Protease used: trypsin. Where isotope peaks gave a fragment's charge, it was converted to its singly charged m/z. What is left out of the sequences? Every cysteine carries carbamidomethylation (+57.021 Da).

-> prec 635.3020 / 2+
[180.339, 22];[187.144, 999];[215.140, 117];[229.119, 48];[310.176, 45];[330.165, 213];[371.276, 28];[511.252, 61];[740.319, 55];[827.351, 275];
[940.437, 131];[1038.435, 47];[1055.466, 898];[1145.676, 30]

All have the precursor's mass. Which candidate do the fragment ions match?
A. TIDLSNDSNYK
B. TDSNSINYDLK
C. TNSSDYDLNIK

A, which is TIDLSNDSNYK. Ion types: b and y; matched: 8 for A, 0 for B and 0 for C.

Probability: 99%
Annotation: 310.176 -> y2 | 511.252 -> y4 | 740.319 -> y6 | 827.351 -> y7 | 940.437 -> y8 | 1055.466 -> y9 | 215.140 -> b2 | 330.165 -> b3 | 1038.435 -> y9-NH3 | 187.144 -> a2 | 229.119 -> int(ID)